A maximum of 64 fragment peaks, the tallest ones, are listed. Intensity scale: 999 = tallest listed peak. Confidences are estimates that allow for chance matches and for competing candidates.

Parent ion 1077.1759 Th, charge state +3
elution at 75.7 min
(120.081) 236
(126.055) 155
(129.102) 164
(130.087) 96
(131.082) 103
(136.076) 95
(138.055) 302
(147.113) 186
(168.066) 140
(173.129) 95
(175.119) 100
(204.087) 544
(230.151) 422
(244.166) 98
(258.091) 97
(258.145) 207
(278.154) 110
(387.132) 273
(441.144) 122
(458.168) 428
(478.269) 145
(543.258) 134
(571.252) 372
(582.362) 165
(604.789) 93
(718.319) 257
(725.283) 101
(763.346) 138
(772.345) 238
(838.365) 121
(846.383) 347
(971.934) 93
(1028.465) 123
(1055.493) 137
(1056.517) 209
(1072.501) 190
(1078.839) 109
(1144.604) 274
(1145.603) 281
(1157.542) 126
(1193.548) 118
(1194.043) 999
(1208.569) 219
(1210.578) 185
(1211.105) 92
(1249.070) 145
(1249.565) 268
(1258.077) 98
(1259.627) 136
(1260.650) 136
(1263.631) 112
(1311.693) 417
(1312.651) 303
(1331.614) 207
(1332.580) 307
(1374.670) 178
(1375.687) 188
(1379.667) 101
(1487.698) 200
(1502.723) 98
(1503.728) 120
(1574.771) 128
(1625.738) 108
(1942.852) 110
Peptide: [Carbamidomethyl]-TVNEDRPWTGQDSLAQDDPEMWDLLLK
Assignment confidence: very weak, 35%
Observed mass: 3228.506 Da
Peaks accounted for: 147.113 -> y1, 1144.604 -> y9, 1259.627 -> y10, 1374.670 -> y11, 1502.723 -> y12, 258.145 -> b2, 772.345 -> b6, 1055.493 -> b8, 129.102 -> y1-H2O, 130.087 -> y1-NH3, 763.346 -> b13-H2O²⁺, 131.082 -> a1, 230.151 -> a2, 1145.603 -> y9 13C, 1503.728 -> y12 13C

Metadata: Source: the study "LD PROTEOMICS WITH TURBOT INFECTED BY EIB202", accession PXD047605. This sample is of Scophthalmus maximus origin. Sample conditions: material: liver lipid droplets; time: 48 hours post-injection; treatment: PBS injection (control). Cleaved with trypsin. Fragmentation by HCD; spectra measured on Q Exactive HF.